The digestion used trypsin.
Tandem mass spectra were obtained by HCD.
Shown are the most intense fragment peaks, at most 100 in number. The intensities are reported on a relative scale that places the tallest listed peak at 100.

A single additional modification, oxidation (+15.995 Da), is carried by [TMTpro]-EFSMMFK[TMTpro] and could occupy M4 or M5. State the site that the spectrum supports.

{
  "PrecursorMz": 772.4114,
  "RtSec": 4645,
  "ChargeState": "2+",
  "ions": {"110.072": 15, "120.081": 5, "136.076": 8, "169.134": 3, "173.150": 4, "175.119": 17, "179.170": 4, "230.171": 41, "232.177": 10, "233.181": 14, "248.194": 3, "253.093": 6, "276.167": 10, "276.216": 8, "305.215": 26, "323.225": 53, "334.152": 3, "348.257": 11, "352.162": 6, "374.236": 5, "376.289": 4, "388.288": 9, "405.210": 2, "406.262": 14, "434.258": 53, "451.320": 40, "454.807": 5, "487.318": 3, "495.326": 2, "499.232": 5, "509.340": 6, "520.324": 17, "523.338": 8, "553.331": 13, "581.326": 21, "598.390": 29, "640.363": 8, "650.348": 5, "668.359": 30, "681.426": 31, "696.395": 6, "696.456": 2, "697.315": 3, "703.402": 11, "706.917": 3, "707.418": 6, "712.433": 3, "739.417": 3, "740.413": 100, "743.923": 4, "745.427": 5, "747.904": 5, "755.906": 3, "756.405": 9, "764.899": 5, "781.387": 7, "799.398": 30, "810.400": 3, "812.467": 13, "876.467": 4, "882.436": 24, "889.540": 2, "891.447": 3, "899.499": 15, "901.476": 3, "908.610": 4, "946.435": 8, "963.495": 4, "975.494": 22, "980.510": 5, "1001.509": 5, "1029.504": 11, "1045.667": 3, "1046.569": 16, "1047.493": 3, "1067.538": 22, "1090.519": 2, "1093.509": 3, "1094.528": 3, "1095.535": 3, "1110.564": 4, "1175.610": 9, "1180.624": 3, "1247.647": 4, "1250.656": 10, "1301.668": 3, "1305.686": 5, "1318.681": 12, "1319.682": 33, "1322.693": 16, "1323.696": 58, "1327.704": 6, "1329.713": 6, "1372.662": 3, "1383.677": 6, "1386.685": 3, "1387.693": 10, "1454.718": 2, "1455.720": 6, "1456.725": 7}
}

y3 at 745.427 and b4 at 799.398 can be explained by M5 but not by M4. Site assignment: M5 ([TMTpro]-EFSMM[Oxidation]FK[TMTpro]).

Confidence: 99%
Identified fragments:
* 740.413 = prec-64^2
* 434.258 = b1
* 451.320 = y1
* 681.426 = y3-64
* 668.359 = b3
* 799.398 = b4
* 598.390 = y2
* 305.215 = intact tag
* 882.436 = b5-64
* 581.326 = b2
* 1046.569 = y6-64
* 899.499 = y5-64
* 406.262 = a1
* 553.331 = a2
* 812.467 = y4-64
* 1029.504 = b6-64
* 640.363 = a3
* 946.435 = b5
* 781.387 = b4-18
* 650.348 = b3-18
* 120.081 = Imm-F
* 745.427 = y3
* 1110.564 = y6
* 963.495 = y5
* 876.467 = y4
* 1093.509 = b6